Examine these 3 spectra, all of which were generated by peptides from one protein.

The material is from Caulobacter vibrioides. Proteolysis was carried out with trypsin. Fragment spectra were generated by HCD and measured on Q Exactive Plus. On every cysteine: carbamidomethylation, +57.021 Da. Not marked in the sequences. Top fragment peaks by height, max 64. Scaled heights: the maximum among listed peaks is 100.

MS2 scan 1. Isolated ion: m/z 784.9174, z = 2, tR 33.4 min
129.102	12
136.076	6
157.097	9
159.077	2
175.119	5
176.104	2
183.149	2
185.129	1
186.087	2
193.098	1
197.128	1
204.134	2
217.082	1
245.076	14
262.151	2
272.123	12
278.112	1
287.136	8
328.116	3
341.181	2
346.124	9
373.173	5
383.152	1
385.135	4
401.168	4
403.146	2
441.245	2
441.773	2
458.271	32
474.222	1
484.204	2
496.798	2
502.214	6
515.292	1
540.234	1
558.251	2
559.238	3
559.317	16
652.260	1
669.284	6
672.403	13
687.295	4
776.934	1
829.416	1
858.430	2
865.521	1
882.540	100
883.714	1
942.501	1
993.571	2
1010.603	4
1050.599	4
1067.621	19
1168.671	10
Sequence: GVDETGQPILTPVSR 99%
Peak identities: 129.10 is a2; 157.10 is b2; 159.08 is TG internal; 175.12 is y1; 186.09 is GQ internal; 197.13 is PV internal; 217.08 is DE-CO internal; 245.08 is DE internal; 262.15 is y2; 272.12 is b3; 287.14 is TGQ internal; 328.12 is DET-H2O internal; 346.12 is DET internal; 373.17 is a4; 383.15 is b4-H2O; 401.17 is b4; 403.15 is DETG internal; 441.25 is y4-NH3; 441.77 is y8²⁺; 458.27 is y4; 474.22 is a5; 484.20 is b5-H2O; 496.80 is y9-H2O²⁺; 502.21 is b5; 559.24 is b6; 559.32 is y5; 669.28 is b7-H2O; 672.40 is y6; 687.30 is b7; 865.52 is y8-NH3; 882.54 is y8; 993.57 is y9-NH3; 1010.60 is y9; 1050.60 is y10-NH3; 1067.62 is y10; 1168.67 is y11

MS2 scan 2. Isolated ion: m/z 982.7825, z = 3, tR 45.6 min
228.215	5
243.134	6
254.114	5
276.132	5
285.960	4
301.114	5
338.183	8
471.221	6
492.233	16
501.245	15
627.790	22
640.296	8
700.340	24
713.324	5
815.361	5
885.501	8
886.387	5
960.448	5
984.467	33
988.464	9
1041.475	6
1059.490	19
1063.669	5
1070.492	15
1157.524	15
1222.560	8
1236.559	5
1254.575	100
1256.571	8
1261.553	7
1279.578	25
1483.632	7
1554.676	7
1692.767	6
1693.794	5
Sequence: ELMTHTAGFAYGLANDPSSPADQAYYR 99%
Peak identities: 243.13 is b2; 276.13 is AGF internal; 301.11 is AND internal; 338.18 is y2; 492.23 is y8²⁺; 501.25 is y3; 627.79 is y11²⁺; 640.30 is b12²⁺; 700.34 is y5; 713.32 is b6; 815.36 is y6; 988.46 is b9; 1041.48 is b10-H2O; 1059.49 is b10; 1070.49 is y9; 1157.52 is y10; 1222.56 is b11; 1236.56 is y23²⁺; 1254.58 is y11; 1261.55 is b12-H2O; 1279.58 is b12; 1483.63 is y13; 1554.68 is y14; 1692.77 is b16

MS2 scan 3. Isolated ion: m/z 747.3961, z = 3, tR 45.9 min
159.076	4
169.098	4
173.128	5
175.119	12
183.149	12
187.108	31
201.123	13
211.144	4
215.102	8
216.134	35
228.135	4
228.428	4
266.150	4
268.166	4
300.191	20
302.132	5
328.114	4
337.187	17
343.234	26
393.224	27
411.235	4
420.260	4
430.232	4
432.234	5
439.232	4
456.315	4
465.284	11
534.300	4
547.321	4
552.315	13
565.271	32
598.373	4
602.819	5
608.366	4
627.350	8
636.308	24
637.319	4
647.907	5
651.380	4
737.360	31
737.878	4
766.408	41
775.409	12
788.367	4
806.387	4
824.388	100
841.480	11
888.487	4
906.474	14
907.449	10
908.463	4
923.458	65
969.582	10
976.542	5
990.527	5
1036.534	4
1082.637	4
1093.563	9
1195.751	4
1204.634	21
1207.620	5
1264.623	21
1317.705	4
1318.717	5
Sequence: DVSKPPAAPLGGGGLVSTAGDFAR 99%
Peak identities: 169.10 is PA internal; 175.12 is y1; 183.15 is PL-CO internal; 187.11 is a2; 211.14 is PL internal; 215.10 is b2; 216.13 is SK internal; 228.14 is LGG internal; 266.15 is PPA internal; 268.17 is PLG internal; 300.19 is LVS internal; 302.13 is b3; 337.19 is PPAA internal; 393.22 is y3; 430.23 is b4; 432.23 is b9²⁺; 439.23 is PLGGGG internal; 547.32 is PPAAPL internal; 565.27 is y5; 602.82 is b14²⁺; 636.31 is y6; 737.36 is y7; 737.88 is y16²⁺; 766.41 is b8; 806.39 is y8-H2O; 824.39 is y8; 923.46 is y9; 976.54 is b10; 1036.53 is y10; 1093.56 is y11; 1204.63 is b14; 1207.62 is y13; 1264.62 is y14; 1317.71 is b15; 1318.72 is b15 M+1

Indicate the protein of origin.
Beta-lactamase family protein (CCNA_01638, A0A0H3C8K6).

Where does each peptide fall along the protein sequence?
GVDETGQPILTPVSR (141-155), ELMTHTAGFAYGLANDPSSPADQAYYR (161-187), DVSKPPAAPLGGGGLVSTAGDFAR (289-312).

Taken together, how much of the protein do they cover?
Of the 462 residues in the protein, the peptides cover 66, or 14%.